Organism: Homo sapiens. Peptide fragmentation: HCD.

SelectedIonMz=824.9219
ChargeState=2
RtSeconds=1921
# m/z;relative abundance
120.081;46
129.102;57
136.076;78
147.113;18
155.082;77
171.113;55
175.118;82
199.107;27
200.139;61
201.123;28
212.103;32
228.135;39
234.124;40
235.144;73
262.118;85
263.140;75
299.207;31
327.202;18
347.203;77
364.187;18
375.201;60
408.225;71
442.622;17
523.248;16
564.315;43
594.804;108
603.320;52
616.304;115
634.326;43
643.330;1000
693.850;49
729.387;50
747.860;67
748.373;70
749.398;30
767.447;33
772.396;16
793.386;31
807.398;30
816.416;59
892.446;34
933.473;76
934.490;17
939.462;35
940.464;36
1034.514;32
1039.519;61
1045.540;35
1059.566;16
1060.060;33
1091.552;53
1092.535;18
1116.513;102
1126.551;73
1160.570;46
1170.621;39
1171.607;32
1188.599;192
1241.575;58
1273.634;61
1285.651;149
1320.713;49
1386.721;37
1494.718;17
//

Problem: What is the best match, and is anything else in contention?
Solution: YVTPPGTGFLPGDTAR, very high, 99%

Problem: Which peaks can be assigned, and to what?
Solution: 175.118 [y1], 347.203 [y3], 616.304 [y6], 729.387 [y7], 933.473 [y9], 1091.552 [y11], 1188.599 [y12], 594.804 [y12^2+], 1285.651 [y13], 643.330 [y13^2+], 693.850 [y14^2+], 263.140 [b2], 364.187 [b3], 634.326 [y13-18^2+], 235.144 [a2], 155.082 [int PG], 171.113 [int TP-28], 199.107 [int TP], 201.123 [int VT], 120.081 [imm. F], 136.076 [imm. Y]

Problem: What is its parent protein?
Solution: tRNA N6-adenosine threonylcarbamoyltransferase (OSGEP, Q9NPF4), residues 32 to 47.

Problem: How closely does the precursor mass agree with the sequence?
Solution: The error is +2.2 ppm, given a calculated m/z of 824.9201.

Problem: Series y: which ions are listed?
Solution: y1, y3, y6, y7, y9, y11, y12, y13 and y14.

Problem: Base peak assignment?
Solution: The peak at m/z 643.330 is y13^2+: the last 13 residues (PPGTGFLPGDTAR), charge 2+.